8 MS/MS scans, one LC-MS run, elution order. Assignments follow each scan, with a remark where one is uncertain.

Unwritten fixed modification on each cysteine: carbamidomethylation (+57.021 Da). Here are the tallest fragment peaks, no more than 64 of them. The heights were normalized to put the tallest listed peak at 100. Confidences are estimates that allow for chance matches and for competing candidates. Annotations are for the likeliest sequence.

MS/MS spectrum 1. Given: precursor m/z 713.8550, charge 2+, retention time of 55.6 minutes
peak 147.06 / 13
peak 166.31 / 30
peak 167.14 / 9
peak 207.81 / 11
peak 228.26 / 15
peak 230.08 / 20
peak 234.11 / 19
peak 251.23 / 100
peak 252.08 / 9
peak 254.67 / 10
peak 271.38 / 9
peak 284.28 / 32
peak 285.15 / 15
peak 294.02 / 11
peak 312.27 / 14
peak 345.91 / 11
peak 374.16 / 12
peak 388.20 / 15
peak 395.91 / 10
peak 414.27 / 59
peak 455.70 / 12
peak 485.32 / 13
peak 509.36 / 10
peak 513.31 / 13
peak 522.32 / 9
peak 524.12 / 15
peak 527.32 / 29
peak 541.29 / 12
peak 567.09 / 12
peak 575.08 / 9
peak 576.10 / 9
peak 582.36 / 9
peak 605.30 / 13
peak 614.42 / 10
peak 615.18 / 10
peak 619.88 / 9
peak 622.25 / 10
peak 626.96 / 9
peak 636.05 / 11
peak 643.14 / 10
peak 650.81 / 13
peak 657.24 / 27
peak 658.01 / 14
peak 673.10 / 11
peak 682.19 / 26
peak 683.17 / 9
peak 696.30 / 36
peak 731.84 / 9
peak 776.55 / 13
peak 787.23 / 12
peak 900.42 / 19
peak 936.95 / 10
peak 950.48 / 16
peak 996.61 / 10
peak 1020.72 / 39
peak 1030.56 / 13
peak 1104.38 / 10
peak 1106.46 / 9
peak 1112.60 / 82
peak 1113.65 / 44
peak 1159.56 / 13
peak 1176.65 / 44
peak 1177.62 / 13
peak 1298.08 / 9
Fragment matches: 147.06 (y1 +K) | 522.32 (y4 +DIM[+15.9949]) | 900.42 (y7 +LNE[+21.9819]) | 1176.65 (y9 +YL) | 251.23 (b2 +IH) | 414.27 (b3 +Y) | 527.32 (b4 +L) | 1020.72 (b8) | 1159.56 (y9-NH3) | 509.36 (b4-H2O) | 1177.62 (y9 13C)
Best match: IHYLLNEDIM[+15.9949]K plus a sodium ion in place of a proton (+21.982 Da), site not determined (strong, 90%)

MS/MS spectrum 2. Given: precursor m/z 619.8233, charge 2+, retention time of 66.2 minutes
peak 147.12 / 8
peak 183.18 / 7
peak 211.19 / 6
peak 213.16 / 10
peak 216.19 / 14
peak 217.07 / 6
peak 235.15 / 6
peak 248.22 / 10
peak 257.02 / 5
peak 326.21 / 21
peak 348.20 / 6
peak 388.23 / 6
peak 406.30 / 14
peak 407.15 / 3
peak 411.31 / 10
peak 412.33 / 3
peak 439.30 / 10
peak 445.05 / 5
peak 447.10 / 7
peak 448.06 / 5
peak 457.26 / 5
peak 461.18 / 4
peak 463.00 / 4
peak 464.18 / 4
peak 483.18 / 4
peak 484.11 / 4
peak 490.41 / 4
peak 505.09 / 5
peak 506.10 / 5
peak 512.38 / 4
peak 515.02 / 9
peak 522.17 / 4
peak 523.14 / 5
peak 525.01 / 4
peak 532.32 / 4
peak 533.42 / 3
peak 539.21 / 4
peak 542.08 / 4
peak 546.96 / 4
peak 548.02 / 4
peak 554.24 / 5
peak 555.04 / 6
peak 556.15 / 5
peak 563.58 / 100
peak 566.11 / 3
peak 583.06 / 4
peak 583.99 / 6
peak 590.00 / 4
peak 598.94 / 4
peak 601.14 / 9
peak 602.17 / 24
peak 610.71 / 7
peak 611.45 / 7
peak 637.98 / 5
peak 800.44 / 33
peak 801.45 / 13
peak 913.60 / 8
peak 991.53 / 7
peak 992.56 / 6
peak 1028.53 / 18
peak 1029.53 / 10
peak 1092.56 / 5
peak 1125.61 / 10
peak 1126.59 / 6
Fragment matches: nothing assigned
Best match: no peptide assigned

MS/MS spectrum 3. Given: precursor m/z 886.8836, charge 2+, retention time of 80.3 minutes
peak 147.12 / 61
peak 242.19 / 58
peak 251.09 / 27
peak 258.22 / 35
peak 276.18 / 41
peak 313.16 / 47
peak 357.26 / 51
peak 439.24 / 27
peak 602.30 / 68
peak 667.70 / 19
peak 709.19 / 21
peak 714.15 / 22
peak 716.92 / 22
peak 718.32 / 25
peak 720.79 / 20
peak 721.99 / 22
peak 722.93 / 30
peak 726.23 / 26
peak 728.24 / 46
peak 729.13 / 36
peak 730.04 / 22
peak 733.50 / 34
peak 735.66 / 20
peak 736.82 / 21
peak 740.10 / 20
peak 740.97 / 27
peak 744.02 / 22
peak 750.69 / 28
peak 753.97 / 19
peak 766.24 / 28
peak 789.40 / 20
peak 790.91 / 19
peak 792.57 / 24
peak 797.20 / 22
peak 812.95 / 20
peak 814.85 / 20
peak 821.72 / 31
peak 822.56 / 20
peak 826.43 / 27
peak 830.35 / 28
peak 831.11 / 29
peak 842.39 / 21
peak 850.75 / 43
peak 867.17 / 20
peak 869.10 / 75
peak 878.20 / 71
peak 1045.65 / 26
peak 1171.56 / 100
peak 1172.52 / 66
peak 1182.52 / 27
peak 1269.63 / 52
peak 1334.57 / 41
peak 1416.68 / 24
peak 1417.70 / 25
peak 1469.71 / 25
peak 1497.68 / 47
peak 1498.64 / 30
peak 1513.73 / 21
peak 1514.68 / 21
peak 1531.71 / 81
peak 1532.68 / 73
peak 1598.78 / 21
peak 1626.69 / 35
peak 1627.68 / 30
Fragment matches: nothing assigned
Best match: no reliable match

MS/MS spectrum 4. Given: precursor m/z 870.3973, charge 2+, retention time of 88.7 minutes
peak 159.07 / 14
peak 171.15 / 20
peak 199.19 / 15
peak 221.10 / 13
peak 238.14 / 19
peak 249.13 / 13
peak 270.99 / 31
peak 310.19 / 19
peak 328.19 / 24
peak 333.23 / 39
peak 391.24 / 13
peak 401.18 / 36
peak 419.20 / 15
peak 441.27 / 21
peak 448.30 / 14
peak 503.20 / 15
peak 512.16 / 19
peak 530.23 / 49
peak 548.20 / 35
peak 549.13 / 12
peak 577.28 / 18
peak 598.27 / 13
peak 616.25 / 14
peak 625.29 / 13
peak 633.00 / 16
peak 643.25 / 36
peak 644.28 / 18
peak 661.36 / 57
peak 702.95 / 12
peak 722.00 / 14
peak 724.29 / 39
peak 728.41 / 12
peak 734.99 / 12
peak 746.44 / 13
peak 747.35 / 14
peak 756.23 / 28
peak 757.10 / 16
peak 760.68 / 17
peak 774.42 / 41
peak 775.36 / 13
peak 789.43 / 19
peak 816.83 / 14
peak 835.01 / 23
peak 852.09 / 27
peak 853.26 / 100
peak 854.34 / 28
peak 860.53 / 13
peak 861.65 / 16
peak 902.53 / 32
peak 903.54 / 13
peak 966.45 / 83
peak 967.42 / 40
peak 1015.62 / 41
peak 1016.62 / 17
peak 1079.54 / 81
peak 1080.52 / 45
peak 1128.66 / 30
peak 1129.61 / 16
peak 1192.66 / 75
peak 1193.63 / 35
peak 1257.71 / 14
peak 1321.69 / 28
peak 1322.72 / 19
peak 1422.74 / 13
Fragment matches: 333.23 (y2 +WK) | 448.30 (y3 +D) | 577.28 (y4 +E) | 724.29 (y5 +M[+15.9949]) | 853.26 (y6 +E) | 966.45 (y7 +I) | 1079.54 (y8 +L) | 1192.66 (y9 +L) | 1321.69 (y10 +E) | 1422.74 (y11 +T) | 760.68 (y12^2 +P) | 221.10 (b2 +M[+31.9898]G) | 419.20 (b4 +PT) | 548.20 (b5 +E) | 661.36 (b6 +L) | 774.42 (b7 +L) | 401.18 (b4-H2O) | 530.23 (b5-H2O) | 643.25 (b6-H2O) | 391.24 (a4) | 746.44 (a7) | 861.65 (parent-H2O^2) | 159.07 (W immonium) | 549.13 (b5 13C) | 644.28 (b6-H2O 13C) | 775.36 (b7 13C) | 854.34 (y6 13C) | 967.42 (y7 13C) | 1080.52 (y8 13C) | 1193.63 (y9 13C) | 1322.72 (y10 13C)
Best match: M[+31.9898]GPTELLIEM[+15.9949]EDWK (strong, 85%); anything else (very weak, 15%)

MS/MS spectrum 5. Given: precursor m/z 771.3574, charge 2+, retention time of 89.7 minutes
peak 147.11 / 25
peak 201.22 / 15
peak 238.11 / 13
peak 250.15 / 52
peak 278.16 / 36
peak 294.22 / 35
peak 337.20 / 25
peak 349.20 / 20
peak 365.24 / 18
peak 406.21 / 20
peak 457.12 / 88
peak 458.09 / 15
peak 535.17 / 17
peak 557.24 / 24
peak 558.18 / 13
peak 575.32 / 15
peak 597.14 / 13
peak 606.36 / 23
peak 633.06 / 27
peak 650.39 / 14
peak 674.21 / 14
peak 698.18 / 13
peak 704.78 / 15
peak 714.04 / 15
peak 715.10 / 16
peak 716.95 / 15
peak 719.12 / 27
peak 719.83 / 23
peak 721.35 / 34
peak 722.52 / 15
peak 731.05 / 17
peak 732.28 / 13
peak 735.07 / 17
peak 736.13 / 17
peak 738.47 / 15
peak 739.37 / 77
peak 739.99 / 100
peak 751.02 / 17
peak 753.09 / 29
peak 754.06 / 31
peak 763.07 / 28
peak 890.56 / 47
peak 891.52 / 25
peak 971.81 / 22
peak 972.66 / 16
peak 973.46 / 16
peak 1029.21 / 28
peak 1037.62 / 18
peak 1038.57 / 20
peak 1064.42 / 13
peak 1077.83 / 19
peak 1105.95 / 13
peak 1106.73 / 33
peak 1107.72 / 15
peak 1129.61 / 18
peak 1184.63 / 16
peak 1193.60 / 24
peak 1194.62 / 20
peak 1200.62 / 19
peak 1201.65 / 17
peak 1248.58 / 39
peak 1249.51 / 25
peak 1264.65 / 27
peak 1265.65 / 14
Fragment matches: 147.11 (y1 +K) | 294.22 (y2 +F) | 365.24 (y3 +A) | 606.36 (y6 +AGL) | 890.56 (y8 +M[+15.9949]D[+21.9819]) | 1037.62 (y9 +F) | 1193.60 (y11 +GV) | 1264.65 (y12 +A) | 633.06 (y12^2) | 278.16 (b2 +NY) | 349.20 (b3 +A) | 406.21 (b4 +G) | 1064.42 (b10) | 1248.58 (b12 +LA) | 250.15 (a2) | 891.52 (y8 13C) | 1194.62 (y11 13C) | 1249.51 (b12 13C) | 1265.65 (y12 13C)
Best match: NYAGVFM[+15.9949]DAGLAFK with a sodium ion in place of a proton (+21.982 Da); the site is not settled (strong, 90%)

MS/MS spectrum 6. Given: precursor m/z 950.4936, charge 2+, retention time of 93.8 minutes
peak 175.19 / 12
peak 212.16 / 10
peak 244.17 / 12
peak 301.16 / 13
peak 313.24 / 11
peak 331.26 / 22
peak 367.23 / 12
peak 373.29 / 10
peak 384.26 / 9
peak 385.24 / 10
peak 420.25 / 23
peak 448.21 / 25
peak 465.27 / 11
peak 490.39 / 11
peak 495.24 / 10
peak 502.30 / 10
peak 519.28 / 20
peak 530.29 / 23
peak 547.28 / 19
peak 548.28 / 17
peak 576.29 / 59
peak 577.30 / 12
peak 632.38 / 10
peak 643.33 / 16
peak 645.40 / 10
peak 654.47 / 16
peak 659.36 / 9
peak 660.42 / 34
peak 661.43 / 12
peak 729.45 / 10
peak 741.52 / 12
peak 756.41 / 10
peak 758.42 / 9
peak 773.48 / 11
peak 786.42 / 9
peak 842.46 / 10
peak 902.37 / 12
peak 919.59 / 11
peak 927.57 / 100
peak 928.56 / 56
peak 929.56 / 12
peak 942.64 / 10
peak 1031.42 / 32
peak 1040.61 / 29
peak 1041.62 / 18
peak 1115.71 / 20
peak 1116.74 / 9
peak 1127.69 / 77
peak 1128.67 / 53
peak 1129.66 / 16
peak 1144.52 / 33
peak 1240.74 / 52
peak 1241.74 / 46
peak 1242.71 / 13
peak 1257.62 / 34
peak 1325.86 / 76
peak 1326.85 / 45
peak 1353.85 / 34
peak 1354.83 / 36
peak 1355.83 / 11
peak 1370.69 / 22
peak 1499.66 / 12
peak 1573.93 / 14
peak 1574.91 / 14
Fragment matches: 175.19 (y1 +R) | 927.57 (y8) | 1040.61 (y9 +L) | 1127.69 (y10 +S) | 1240.74 (y11 +L) | 1353.85 (y12 +L) | 1573.93 (y14 +GY) | 212.16 (b2 +NP) | 384.26 (b4 +N[+0.9840]G) | 547.28 (b5 +Y) | 660.42 (b6 +L) | 773.48 (b7 +L) | 367.23 (b4-NH3) | 530.29 (b5-NH3) | 643.33 (b6-NH3) | 756.41 (b7-NH3) | 842.46 (b8-H2O) | 519.28 (a5) | 632.38 (a6) | 661.43 (b6 13C) | 928.56 (y8 13C) | 1041.62 (y9 13C) | 1128.67 (y10 13C) | 1241.74 (y11 13C) | 1354.83 (y12 13C) | 1574.91 (y14 13C)
Best match: NPN[+0.9840]GYLLSLPVQELADR (strong, 95%)

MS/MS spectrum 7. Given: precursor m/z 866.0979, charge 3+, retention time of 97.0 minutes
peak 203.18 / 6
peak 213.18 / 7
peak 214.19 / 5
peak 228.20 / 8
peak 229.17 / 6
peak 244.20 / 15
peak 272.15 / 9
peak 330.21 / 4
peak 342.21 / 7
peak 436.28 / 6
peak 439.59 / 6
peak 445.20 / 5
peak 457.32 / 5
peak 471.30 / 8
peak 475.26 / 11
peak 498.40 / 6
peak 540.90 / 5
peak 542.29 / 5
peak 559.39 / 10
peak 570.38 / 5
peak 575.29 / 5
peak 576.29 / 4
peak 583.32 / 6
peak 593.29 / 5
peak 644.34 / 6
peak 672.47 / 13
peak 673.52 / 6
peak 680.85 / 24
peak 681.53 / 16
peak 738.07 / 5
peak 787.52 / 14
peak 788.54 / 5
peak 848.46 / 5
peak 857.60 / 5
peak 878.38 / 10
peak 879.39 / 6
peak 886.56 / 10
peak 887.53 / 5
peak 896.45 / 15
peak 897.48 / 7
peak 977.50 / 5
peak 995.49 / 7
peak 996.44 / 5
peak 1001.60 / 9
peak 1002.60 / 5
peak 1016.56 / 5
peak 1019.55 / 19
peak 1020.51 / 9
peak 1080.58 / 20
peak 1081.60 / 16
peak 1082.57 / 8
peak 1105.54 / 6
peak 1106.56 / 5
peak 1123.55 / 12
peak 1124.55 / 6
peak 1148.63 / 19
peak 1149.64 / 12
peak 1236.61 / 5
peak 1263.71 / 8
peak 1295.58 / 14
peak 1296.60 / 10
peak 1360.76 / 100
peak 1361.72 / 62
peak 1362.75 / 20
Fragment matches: 559.39 (y5) | 672.47 (y6 +L) | 787.52 (y7 +D) | 886.56 (y8 +V) | 1001.60 (y9 +D) | 1148.63 (y10 +F) | 1263.71 (y11 +D) | 1360.76 (y12 +P) | 680.85 (y12^2) | 593.29 (b5) | 896.45 (b8 +SSE) | 995.49 (b9 +V) | 1123.55 (b10 +Q) | 1236.61 (b11 +I) | 1019.55 (b18^2) | 542.29 (y5-NH3) | 575.29 (b5-H2O) | 878.38 (b8-H2O) | 977.50 (b9-H2O) | 1105.54 (b10-H2O) | 673.52 (y6 13C) | 788.54 (y7 13C) | 887.53 (y8 13C) | 897.48 (b8 13C) | 996.44 (b9 13C) | 1124.55 (b10 13C) | 1149.64 (y10 13C) | 1361.72 (y12 13C)
Best match: QSM[+31.9898]TLSSEVQIPDFDVDLGTILR (moderate, 80%); anything else (very weak, 20%)

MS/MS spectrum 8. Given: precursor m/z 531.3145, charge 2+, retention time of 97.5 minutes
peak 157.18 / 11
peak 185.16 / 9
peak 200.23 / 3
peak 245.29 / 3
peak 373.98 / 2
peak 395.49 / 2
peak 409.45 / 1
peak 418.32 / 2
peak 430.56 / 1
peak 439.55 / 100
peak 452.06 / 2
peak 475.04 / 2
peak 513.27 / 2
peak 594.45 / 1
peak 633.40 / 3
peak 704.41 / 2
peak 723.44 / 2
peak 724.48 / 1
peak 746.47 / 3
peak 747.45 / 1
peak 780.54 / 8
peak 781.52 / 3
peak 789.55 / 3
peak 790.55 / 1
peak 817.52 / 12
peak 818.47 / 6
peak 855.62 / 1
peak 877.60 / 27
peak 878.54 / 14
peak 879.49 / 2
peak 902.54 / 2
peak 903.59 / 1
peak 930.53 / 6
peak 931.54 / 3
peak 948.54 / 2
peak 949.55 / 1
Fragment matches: 245.29 (y2 +IL) | 780.54 (y7) | 877.60 (y8 +P) | 185.16 (b2 +LA) | 704.41 (b7) | 817.52 (b8 +I) | 157.18 (a2) | 789.55 (a8) | 781.52 (y7 13C) | 818.47 (b8 13C) | 878.54 (y8 13C)
Best match: LAPGELTIIL + a sodium ion in place of a proton (+21.982 Da) (site open) (strong, 90%)

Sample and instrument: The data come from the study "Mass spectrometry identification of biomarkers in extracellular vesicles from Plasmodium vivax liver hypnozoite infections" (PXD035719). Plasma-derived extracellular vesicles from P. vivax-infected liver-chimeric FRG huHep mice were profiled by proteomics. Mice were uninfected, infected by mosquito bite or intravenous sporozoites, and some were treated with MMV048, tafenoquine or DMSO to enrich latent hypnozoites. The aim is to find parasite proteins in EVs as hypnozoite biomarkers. Recorded for this sample: material: plasma extracellular vesicles. Proteins were proteolysed with trypsin. Fragmentation: HCD; instrument: Orbitrap Fusion Lumos. The fragment scans are low resolution (about ±0.5 m/z).